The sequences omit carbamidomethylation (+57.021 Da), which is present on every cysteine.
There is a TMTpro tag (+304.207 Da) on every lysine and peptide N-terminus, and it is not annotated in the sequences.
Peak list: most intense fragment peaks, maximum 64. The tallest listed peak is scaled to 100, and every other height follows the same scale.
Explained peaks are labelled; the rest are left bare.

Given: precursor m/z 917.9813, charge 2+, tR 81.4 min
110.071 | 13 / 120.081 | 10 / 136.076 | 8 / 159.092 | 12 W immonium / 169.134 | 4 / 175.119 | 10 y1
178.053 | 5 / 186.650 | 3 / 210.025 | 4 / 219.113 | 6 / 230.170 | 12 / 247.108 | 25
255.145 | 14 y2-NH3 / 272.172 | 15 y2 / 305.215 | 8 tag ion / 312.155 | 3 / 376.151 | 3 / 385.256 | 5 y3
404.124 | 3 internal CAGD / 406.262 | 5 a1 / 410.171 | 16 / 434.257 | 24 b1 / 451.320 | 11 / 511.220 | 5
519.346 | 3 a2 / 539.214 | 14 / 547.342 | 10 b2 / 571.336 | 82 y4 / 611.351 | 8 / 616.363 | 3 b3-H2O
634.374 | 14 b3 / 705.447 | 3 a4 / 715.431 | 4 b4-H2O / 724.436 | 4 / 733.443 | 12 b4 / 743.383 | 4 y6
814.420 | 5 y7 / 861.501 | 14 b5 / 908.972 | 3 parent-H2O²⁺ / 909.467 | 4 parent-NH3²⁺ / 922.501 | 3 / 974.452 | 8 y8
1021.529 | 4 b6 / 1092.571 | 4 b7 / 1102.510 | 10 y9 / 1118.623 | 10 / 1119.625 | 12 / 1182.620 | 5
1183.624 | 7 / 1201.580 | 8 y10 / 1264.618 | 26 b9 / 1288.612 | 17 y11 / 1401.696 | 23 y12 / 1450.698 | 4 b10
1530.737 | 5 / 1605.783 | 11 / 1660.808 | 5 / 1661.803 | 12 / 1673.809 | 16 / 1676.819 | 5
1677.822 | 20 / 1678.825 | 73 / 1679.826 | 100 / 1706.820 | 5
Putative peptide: ELSVQCAGDWLPR, very strong
Modifications: only the fixed ones
Precursor error: +6.1 ppm
Backbone bonds with an ion: 11 of 12
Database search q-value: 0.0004
Taxon: Mus musculus
Precursor neutral mass: 1833.948 Da

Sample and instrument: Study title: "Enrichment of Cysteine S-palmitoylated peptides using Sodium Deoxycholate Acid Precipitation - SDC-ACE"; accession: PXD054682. Species in the dataset: Acyrthosiphon pisum and Mus musculus. Conditions of this sample: material: tissue membrane protein fraction (pooled TMT mix of six tissues); tmt channels: kidney, heart, brain, liver, brown adipose tissue, white adipose tissue (2 replicates each), tissue mixture; extract: SDC-ACE enriched de-palmitoylated peptides; method: TMTpro labelling, high pH RP fractionation, Orbitrap Exploris 480, HCD; fraction: high pH fraction 04. Digested with trypsin. The data were collected using HCD fragmentation.